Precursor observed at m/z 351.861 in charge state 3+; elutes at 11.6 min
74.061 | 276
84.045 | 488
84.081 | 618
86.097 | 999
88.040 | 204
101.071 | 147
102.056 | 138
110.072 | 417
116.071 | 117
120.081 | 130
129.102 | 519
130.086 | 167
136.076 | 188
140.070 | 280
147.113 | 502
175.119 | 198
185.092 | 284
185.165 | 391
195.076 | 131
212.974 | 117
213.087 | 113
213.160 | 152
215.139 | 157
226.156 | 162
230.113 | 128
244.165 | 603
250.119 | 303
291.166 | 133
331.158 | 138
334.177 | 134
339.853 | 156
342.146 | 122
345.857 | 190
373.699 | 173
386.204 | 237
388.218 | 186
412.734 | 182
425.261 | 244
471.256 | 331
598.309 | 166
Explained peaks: y1++ at 74.061; immonium Q-NH3 at 84.045; immonium K-NH3 at 84.081; immonium L/I at 86.097; a1 at 101.071; immonium H at 110.072; y1-H2O at 129.102; y1-NH3 at 130.086; y1 at 147.113; b2-NH3 at 213.087; y2-H2O at 226.156; b2 at 230.113; y2 at 244.165; b3 at 331.158; prec-H2O+++ at 345.857; y7++ at 412.734
Matches:
1) QTTQHTLPK 99%
Modifications: none
Theoretical neutral mass: 1052.5615 Da
Share of listed intensity explained: 55%
Observed mass: 1052.561 Da

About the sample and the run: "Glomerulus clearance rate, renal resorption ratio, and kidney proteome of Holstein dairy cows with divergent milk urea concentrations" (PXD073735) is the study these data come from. The sample comes from Bos taurus. Sample details: strain: German Holstein; material: kidney cortex and medulla; medium: total mixed ration, 15% crude protein. Protein cleavage by trypsin. The mass spectrometer used for acquisition was Q Exactive HF.